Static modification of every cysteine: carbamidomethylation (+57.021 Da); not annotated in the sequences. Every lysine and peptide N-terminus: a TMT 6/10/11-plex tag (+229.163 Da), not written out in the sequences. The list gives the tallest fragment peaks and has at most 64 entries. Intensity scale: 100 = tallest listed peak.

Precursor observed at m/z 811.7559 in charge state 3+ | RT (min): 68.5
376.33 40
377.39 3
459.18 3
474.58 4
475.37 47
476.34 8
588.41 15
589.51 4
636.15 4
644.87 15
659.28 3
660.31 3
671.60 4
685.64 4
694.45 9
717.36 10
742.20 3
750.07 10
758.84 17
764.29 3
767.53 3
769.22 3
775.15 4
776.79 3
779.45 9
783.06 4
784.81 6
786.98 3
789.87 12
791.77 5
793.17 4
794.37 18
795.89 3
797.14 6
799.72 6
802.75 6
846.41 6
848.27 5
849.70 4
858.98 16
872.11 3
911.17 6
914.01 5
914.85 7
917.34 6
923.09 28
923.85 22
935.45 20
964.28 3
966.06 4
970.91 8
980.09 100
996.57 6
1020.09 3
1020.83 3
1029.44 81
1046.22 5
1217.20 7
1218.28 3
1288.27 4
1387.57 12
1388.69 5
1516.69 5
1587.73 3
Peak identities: 376.33 [y1], 377.39 [y1 isotope], 475.37 [y2], 476.34 [y2 isotope], 588.41 [y3], 589.51 [y3 isotope], 644.87 [b12++], 694.45 [b13++], 717.36 [y4], 750.07 [y12++ or b14-H2O++], 758.84 [b14++], 794.37 [b15++], 846.41 [y5], 848.27 [b7], 858.98 [b16++], 923.09 [y16++], 935.45 [b8], 970.91 [b18-H2O++], 980.09 [b18++], 1029.44 [b19++], 1387.57 [b13], 1388.69 [b13 isotope], 1516.69 [b14], 1587.73 [b15]
Ranking:
- NGTSGSDSPGQAVEAEEIVK 0.99
Mods: only the fixed ones; Chemical formula: C96[13C]8H171N25[15N]2O39; Calculated monoisotopic mass: 2432.2437 Da; Bonds covered: 11 of 19; Protein: CTD small phosphatase-like protein 2 (CTDSPL2, Q05D32); Protein positions: 158-177; Protein's organism: Homo sapiens; Precursor neutral mass: 2432.246 Da; Residues the ladder does not order: N1-S4, G5-D7, P9-A12

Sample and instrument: Organism(s): Homo sapiens. Recorded for this sample: run type: fraction series; material: hiPSC-derived pancreatic endocrine cells and adult pancreatic islets (mixed in TMT pool); extract: basic pH reversed-phase peptide fraction. The protein sample was treated with trypsin for digestion. The instrument was Orbitrap Fusion, and the fragmentation method was CID. Fragment tolerance: 0.5 m/z.